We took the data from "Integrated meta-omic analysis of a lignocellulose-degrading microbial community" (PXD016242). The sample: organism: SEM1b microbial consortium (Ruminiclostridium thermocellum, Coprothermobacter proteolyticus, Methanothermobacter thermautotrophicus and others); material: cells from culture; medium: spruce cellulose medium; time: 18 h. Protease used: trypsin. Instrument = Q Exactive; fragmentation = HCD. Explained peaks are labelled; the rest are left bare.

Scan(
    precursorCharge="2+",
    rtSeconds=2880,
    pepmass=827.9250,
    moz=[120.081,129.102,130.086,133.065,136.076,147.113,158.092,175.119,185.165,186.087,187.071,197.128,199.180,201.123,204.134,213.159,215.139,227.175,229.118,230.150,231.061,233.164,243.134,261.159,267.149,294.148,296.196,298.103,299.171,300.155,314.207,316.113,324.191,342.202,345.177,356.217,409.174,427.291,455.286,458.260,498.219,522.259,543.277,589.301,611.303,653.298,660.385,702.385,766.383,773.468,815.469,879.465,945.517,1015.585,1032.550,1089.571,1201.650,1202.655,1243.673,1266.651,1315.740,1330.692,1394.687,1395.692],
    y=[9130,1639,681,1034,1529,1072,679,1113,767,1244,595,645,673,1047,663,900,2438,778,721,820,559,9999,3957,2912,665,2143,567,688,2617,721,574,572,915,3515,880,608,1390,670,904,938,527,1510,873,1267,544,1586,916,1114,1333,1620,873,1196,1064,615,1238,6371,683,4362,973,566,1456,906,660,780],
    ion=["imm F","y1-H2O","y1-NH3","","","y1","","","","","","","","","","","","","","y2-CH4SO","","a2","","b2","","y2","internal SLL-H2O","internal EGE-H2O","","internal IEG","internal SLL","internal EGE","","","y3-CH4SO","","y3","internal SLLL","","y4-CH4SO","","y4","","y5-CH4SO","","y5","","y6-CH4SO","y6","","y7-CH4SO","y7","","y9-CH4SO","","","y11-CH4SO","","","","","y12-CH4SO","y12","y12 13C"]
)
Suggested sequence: FIEGESLLLMLDM(ox)K, 0.99
Mods: oxidation on M13; Formula: C74H123N15O23S2; Calculated mass: 1653.8358 Da; Explained intensity: 49%; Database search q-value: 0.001; Measured neutral mass: 1653.835 Da; Residues whose order the peaks leave open: F1-I2, E3-L7